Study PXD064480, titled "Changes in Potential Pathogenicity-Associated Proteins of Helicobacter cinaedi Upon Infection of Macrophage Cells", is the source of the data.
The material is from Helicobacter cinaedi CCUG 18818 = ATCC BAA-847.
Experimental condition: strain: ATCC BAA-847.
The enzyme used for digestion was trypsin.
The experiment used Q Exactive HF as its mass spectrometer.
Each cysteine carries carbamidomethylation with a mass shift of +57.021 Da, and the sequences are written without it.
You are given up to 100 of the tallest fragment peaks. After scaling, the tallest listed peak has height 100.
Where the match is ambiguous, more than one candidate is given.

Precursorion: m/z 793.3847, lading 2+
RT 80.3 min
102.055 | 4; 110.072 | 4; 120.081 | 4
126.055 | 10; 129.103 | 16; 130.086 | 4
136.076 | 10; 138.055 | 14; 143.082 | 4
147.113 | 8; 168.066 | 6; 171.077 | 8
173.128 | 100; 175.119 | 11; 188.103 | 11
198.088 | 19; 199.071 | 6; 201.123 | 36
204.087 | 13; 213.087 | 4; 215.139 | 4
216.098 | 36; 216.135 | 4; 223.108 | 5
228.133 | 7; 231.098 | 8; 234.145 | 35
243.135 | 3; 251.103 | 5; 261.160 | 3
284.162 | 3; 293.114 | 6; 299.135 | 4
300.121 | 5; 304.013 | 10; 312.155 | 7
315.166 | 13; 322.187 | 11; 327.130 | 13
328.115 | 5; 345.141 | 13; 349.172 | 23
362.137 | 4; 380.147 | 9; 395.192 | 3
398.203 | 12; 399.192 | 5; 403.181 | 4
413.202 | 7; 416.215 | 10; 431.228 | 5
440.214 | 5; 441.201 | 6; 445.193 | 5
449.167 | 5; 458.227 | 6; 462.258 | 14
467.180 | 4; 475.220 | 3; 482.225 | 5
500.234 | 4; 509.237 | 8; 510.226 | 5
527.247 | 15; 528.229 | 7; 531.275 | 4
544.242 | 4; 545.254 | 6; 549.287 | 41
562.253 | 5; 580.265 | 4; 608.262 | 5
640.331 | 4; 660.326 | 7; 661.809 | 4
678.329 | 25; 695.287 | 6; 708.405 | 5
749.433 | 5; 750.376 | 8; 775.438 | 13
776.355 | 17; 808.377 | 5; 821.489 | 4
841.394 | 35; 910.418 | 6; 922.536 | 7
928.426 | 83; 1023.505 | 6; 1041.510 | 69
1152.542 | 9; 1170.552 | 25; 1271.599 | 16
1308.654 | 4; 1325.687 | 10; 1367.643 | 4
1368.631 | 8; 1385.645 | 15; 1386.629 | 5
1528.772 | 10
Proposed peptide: SLNTELSYESLDSK - 0.99
Elemental formula: C67H108N16O28
Calculated mass: 1584.7519 Da
Precursor error: +1.9 ppm
Intensity explained: 72%
Backbone bonds with an ion: 12 of 13
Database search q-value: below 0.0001
From protein: Sec-independent protein translocase protein TatB homolog (tatB, A0AAI8MMR4)
Position in protein: 125-138
Protein's organism: Helicobacter cinaedi
Annotation: 102.055 Imm-E, 129.103 y1-H2O, 130.086 y1-NH3, 136.076 Imm-Y, 147.113 y1, 173.128 a2, 188.103 internal-NT-CO, 198.088 internal-NT-H2O, 201.123 b2, 213.087 internal-TE-H2O, 215.139 internal-EL-CO, 216.098 internal-NT, 216.135 y2-H2O, 223.108 internal-SY-CO, 228.133 internal-LN, 231.098 internal-TE, 234.145 y2, 243.135 internal-EL, 251.103 internal-SY, 293.114 internal-YE, 315.166 b3, 327.130 internal-NTE-H2O, 345.141 internal-NTE, 349.172 y3, 362.137 internal-SYE-H2O, 380.147 internal-SYE, 398.203 b4-H2O, 403.181 internal-SLDS, 416.215 b4, 445.193 internal-ESLD, 458.227 internal-LNTE, 462.258 y4, 467.180 internal-SYES, 527.247 b5-H2O, 528.229 b5-NH3, 531.275 y5-H2O, 545.254 b5, 549.287 y5, 640.331 b6-H2O, 660.326 y6-H2O, 678.329 y6, 841.394 y7, 910.418 y8-H2O, 928.426 y8, 1023.505 y9-H2O, 1041.510 y9, 1152.542 y10-H2O, 1170.552 y10, 1271.599 y11, 1367.643 y12-H2O, 1385.645 y12